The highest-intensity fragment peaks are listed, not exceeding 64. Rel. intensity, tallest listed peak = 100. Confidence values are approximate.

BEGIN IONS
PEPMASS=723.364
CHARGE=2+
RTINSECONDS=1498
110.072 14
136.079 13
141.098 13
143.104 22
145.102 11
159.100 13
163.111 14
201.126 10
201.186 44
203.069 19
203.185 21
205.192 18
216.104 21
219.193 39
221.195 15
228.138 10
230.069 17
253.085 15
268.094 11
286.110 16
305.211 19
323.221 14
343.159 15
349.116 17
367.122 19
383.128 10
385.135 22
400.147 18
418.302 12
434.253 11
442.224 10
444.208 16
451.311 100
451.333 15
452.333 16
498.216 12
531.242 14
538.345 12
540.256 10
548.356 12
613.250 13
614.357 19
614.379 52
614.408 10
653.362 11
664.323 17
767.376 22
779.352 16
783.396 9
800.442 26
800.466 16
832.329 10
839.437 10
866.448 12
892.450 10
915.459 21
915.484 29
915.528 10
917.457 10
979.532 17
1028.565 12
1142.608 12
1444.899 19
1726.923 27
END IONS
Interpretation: [Acetyl]-M[Oxidation]EVNNWYK[iTRAQ8plex]
Probability: 95%
Monoisotopic mass: 1444.6964 Da
Bonds covered: 4 of 7
Identified fragments:
| m/z | ion |
|---|---|
| 451.311 | y(1) |
| 614.379 | y(2) |
| 800.466 | y(3) |
| 1028.565 | y(5) |
| 832.329 | b(6) |
| 400.147 | b(3)-H2O |
| 305.211 | cleaved tag |

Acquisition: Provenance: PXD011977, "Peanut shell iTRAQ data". The origin of the sample is Arachis hypogaea. Conditions of this sample: run type: fraction series; material: shell; extract: high-pH reversed-phase peptide fraction; itraq channels: mixed treatment conditions. The proteins underwent trypsin digestion. These spectra were measured on TripleTOF 5600.